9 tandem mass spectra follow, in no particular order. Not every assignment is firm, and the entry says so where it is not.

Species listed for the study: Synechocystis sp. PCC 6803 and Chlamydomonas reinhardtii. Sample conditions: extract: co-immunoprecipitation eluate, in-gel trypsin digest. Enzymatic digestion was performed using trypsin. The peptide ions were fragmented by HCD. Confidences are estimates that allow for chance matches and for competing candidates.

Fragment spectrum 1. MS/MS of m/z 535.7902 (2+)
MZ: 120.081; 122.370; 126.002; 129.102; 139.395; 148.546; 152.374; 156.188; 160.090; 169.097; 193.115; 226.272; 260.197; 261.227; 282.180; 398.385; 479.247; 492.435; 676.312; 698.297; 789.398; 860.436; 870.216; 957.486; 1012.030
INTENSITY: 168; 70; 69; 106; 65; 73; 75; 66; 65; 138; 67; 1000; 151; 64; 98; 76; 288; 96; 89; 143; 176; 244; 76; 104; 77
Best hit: LPALEDGDLK
ID confidence: secure, 99%
Close rivals: n/a
Chemical formula: C47H79N11O17
Observed mass: 1069.566 Da
Order not fixed by the main ion series: E5-D8, L9-K10
Peak assignments: y2 = 260.197, y6 = 676.312, y7 = 789.398, y8 = 860.436, y9 = 957.486, y9++ = 479.247, b3 = 282.180, y1-H2O = 129.102

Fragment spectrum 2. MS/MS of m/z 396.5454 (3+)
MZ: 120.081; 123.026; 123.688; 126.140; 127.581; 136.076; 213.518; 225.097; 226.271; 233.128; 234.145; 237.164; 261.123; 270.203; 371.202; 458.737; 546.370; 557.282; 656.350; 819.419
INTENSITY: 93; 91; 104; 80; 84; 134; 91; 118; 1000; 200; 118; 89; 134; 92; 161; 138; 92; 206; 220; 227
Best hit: TGLPYVWHSK
ID confidence: secure, 99%
Close rivals: n/a
Chemical formula: C57H82N14O14
Protein match: UDP-arabinopyranose mutase (EZY11, A2PZC2)
Position in protein: 253-262
Protein's organism: Chlamydomonas reinhardtii
Observed mass: 1186.614 Da
Order not fixed by the main ion series: T1-L3, S9-K10
Peak assignments: y2 = 234.145, y3 = 371.202, y4 = 557.282, y5 = 656.350, y6 = 819.419, y7++ = 458.737, Y immonium = 136.076

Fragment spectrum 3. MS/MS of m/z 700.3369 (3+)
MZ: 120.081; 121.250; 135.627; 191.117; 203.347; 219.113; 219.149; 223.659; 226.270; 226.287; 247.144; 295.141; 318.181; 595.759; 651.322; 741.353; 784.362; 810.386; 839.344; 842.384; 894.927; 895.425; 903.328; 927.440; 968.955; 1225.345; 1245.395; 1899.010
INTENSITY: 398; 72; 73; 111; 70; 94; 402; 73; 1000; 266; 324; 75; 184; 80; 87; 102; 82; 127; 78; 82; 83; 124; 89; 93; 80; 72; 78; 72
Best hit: VFAVDSILTHLM[+15.9949]C[+57.0215]M[+15.9949]QSSK
ID confidence: uncertain, 60%
Close rivals: something unlisted - uncertain, 40%
Observed mass: 2097.989 Da
Peak assignments: y7 = 903.328, y13++ = 784.362, b2 = 247.144, b3 = 318.181, y7-CH4SO = 839.344, a2 = 219.149, F immonium = 120.081

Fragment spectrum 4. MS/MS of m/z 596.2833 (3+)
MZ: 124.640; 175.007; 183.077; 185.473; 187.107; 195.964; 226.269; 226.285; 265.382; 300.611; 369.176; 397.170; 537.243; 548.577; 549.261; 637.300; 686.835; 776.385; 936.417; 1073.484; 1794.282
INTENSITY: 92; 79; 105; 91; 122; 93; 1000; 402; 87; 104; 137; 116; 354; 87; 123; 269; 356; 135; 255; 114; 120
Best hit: EADVVSLHC[+57.0215]NLDASTR
ID confidence: probable, 90%
Close rivals: n/a
Chemical formula: C72H119N23O28S
Observed mass: 1785.828 Da
Order not fixed by the main ion series: E1-V4, S6-L7, N10-L11, D12-R16
Peak assignments: y5 = 549.261, y7 = 776.385, y8 = 936.417, y9 = 1073.484, y9++ = 537.243, y11++ = 637.300, y12++ = 686.835, b2-H2O = 183.077, b4-H2O = 397.170, int. VS = 187.107

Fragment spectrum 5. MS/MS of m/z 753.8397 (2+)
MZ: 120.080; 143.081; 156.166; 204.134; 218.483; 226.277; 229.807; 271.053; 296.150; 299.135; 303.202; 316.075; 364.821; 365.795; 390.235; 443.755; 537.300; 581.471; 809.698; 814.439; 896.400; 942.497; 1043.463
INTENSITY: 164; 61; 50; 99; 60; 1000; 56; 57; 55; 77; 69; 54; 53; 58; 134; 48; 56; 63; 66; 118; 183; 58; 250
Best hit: AGSTFFDDEFSVGK
ID confidence: probable, 90%
Close rivals: n/a
Chemical formula: C68H95N15O24
Protein match: Pherophorin domain-containing protein (CHLRE_07g330750v5, A0A2K3DJV6)
Position in protein: 131-144
Protein's organism: Chlamydomonas reinhardtii
Observed mass: 1505.665 Da
Order not fixed by the main ion series: A1-F5, D7-E9, G13-K14
Peak assignments: y2 = 204.134, y3 = 303.202, y4 = 390.235, y5 = 537.300, y8 = 896.400, y9 = 1043.463, b4-H2O = 299.135, F immonium = 120.080

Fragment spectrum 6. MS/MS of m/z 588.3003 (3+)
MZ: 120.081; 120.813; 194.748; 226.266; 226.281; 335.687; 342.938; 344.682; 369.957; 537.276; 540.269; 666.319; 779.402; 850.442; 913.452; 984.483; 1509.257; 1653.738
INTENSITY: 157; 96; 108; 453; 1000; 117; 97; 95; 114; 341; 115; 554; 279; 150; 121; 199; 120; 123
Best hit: TAQHLFSQALEAYQR
ID confidence: probable, 90%
Close rivals: n/a
Chemical formula: C78H119N23O24
Protein match: Uncharacterized protein (CHLRE_17g740261v5, A0A2K3CRP4)
Position in protein: 615-629
Protein's organism: Chlamydomonas reinhardtii
Observed mass: 1761.879 Da
Order not fixed by the main ion series: T1-Q8, A12-R15
Peak assignments: y4 = 537.276, y5 = 666.319, y6 = 779.402, y7 = 850.442, b8 = 913.452, b9 = 984.483, F immonium = 120.081

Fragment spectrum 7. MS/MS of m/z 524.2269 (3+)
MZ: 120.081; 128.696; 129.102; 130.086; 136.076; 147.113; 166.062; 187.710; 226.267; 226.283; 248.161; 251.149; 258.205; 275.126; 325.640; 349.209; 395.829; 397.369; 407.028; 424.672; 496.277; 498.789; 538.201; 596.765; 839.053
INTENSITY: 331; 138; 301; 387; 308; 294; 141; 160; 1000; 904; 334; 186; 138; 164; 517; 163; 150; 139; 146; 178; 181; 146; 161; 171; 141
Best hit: LHHM[+15.9949]DM[+15.9949]DYFTTK
ID confidence: secure, 99%
Close rivals: n/a
Chemical formula: C68H99N17O22S2
Protein match: Eukaryotic translation initiation factor 3 subunit I (CHLRE_03g194400v5, A8IWL4)
Position in protein: 311-322
Protein's organism: Chlamydomonas reinhardtii
Observed mass: 1569.659 Da
Order not fixed by the main ion series: L1-H2, H3-D5, M6-Y8
Peak assignments: y1 = 147.113, y2 = 248.161, y3 = 349.209, y4 = 496.277, b2 = 251.149, b5++ = 325.640, b8++ = 538.201, y1-H2O = 129.102, y1-NH3 = 130.086, int. HH = 275.126, F immonium = 120.081, Y immonium = 136.076

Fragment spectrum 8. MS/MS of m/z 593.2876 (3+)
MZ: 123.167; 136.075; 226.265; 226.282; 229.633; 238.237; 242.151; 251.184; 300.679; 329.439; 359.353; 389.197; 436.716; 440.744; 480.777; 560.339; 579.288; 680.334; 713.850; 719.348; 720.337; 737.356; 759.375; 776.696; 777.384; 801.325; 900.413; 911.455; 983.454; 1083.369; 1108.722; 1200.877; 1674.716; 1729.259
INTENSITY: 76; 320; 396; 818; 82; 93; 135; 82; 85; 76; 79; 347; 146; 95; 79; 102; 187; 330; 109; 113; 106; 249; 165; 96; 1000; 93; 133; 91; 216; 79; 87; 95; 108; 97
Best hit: LQVHDGSYTPTEQFR
ID confidence: probable, 90%
Close rivals: n/a
Chemical formula: C78H116N22O26
Protein match: Uncharacterized protein (CHLRE_12g556250v5, A8IYS5)
Position in protein: 138-152
Protein's organism: Chlamydomonas reinhardtii
Observed mass: 1776.841 Da
Order not fixed by the main ion series: L1-Q2, V3-S7, E12-R15
Peak assignments: y4 = 579.288, y5 = 680.334, y6 = 777.384, y6++ = 389.197, b2 = 242.151, b7 = 737.356, b8 = 900.413, y6-H2O = 759.375, b7-H2O = 719.348, b9-H2O = 983.454, Y immonium = 136.075

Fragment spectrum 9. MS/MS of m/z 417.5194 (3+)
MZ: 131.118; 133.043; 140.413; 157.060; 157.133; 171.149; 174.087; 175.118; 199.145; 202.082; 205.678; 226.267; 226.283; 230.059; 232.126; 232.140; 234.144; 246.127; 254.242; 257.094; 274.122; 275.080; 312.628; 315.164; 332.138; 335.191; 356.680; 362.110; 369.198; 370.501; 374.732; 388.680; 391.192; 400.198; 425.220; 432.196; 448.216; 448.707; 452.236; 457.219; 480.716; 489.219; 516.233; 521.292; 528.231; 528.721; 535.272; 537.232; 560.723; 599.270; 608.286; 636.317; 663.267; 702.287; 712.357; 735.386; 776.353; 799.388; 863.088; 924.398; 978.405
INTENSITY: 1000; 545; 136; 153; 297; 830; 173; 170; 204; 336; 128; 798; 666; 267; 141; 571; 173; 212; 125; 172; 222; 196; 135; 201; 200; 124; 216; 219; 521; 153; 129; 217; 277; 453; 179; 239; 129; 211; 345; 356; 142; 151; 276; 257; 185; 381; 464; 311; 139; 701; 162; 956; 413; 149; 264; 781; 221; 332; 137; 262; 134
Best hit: LC[+57.0215]NSLM[+15.9949]M[+15.9949]HGR
ID confidence: secure, 99%
Close rivals: n/a
Chemical formula: C48H83N17O16S3
Protein match: Small ribosomal subunit protein uS7 domain-containing protein (CHLRE_06g290950v5, A0A2K3DQA6)
Position in protein: 61-70
Protein's organism: Chlamydomonas reinhardtii
Observed mass: 1249.536 Da
Order not fixed by the main ion series: L1-C2
Peak assignments: y1 = 175.118, y2 = 232.140, y3 = 369.198, y4 = 516.233, y5 = 663.267, y5++ = 332.138, y6 = 776.353, y6++ = 388.680, y7++ = 432.196, y8++ = 489.219, b2 = 274.122, y4-CH4SO = 452.236, y5-CH4SO = 599.270, y6-CH4SO = 712.357, y6-CH4SO++ = 356.680, y7-CH4SO = 799.388, y7-CH4SO++ = 400.198, y8-CH4SO++ = 457.219, y9-NH3++ = 560.723, a2 = 246.127, C(cam) immonium = 133.043